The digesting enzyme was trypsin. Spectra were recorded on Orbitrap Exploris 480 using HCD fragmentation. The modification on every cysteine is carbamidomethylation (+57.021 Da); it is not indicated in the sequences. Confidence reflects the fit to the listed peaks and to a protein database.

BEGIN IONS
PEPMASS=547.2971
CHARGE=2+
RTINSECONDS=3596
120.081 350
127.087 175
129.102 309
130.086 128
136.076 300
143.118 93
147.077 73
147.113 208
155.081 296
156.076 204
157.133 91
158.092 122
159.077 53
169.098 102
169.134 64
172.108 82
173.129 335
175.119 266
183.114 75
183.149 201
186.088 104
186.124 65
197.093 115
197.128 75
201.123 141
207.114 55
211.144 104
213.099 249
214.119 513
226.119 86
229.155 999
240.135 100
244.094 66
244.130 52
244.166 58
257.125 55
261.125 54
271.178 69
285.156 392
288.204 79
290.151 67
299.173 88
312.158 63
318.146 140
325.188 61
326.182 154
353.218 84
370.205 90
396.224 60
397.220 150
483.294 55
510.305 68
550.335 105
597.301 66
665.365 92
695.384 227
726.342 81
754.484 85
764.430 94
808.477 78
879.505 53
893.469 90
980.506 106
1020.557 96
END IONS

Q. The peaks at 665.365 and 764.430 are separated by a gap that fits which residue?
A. The peaks are 99.065 apart, matching valine (V) with residue mass 99.068.

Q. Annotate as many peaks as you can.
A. 136.076 Imm-Y; 158.092 y1-NH3; 173.129 a2; 175.119 y1; 183.114 b2-H2O; 201.123 b2; 271.178 y2-NH3; 288.204 y2; 312.158 b3-H2O; 550.335 y4; 665.365 y5; 764.430 y6; 893.469 y7; 980.506 y8

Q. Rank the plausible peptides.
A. LSEVDYVLR (confident)

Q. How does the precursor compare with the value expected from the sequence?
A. m/z (calc) = 547.2980; error = -1.7 ppm.

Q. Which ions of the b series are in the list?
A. b2.